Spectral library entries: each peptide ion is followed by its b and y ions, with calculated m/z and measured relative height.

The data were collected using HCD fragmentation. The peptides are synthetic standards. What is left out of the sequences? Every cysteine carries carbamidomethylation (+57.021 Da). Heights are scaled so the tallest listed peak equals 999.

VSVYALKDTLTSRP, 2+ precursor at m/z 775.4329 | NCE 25
116.071 40 y1
187.108 80 b2
272.172 30 y2
286.176 80 b3
359.204 60 y3
449.239 60 b4
459.256 30 y8++
460.251 110 y4
515.798 40 y9++
520.277 120 b5
551.317 70 y10++
573.336 90 y5
632.848 490 y11++
633.361 310 b6
674.383 210 y6
682.383 370 y12++
717.901 999 b13++
725.899 250 y13++
761.456 50 b7
789.410 529 y7
876.483 140 b8
917.505 490 y8
977.530 60 b9
1030.589 290 y9
1090.614 30 b10
1101.626 240 y10
1264.690 130 y11

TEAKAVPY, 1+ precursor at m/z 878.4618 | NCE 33
231.098 280 b2
279.134 130 y2
302.135 240 b3
378.202 30 y3
430.230 320 b4
501.267 999 b5
577.334 20 y5
600.335 889 b6
697.388 20 b7

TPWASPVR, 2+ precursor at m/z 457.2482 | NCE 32
175.119 100 y1
199.108 130 b2
358.198 20 y6++
371.240 120 y3
385.187 50 b3
406.724 490 y7++
456.224 20 b4
458.272 370 y4
529.309 999 y5
715.389 959 y6
812.441 80 y7

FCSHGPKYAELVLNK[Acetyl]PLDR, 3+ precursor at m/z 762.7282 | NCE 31
175.119 350 y1
308.106 130 b2
335.698 50 y5++
407.687 30 b7++
449.261 30 y7++
489.219 30 b8++
500.283 809 y4
524.737 80 b9++
532.197 90 b4
589.258 230 b10++
645.800 350 b11++
670.388 320 y5
695.335 50 b12++
784.431 939 y6
814.366 70 b7
897.515 999 y7
996.584 450 y8
1048.467 50 b9
1109.668 90 y9
1177.510 120 b10
1290.594 120 b11
1389.662 40 b12

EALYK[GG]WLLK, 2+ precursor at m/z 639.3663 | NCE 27
147.113 579 y1
201.087 450 b2
260.197 390 y2
314.171 310 b3
373.281 180 y3
477.234 60 b4
482.784 430 y6++
539.326 579 y7++
559.360 609 y4
574.845 120 y8++
801.498 839 y5
964.561 999 y6
1018.536 150 b7
1077.646 470 y7
1131.620 210 b8